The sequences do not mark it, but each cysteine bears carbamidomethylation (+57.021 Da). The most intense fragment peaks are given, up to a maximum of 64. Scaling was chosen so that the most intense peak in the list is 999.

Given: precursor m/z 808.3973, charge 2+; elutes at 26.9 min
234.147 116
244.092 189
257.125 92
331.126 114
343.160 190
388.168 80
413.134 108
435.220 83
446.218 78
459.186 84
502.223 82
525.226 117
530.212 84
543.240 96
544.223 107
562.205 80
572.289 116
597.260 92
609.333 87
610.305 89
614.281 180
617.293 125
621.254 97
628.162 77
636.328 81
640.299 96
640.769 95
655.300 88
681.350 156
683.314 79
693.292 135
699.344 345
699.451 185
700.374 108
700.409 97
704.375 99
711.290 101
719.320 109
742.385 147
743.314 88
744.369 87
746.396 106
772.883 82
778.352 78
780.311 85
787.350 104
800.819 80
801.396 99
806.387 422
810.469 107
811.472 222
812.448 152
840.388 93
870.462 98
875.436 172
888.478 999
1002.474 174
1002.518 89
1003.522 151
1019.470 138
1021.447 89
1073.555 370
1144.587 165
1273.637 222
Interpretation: DQVEAANPGTNVSVSK (90%)
Mods: none
Error: -3.0 ppm
Share of listed intensity explained: 34%
Bond coverage: 7 of 15
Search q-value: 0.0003
Neutral mass: 1614.780 Da
Order not shown by the fragments: D1-Q2, P8-V14, S15-K16
Peak labels: y2 234.147 | b2 244.092 | int. AAN 257.125 | b3 343.160 | b5-18 525.226 | b5 543.240 | b6 614.281 | b7-17 711.290 | y9-18 870.462 | y9 888.478 | y10 1002.518 | y11 1073.555 | y12 1144.587 | y13 1273.637

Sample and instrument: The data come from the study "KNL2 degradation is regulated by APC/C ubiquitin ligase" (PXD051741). Source organism: Arabidopsis thaliana. Enzymatic digestion was performed using trypsin. The spectra were recorded on maXis.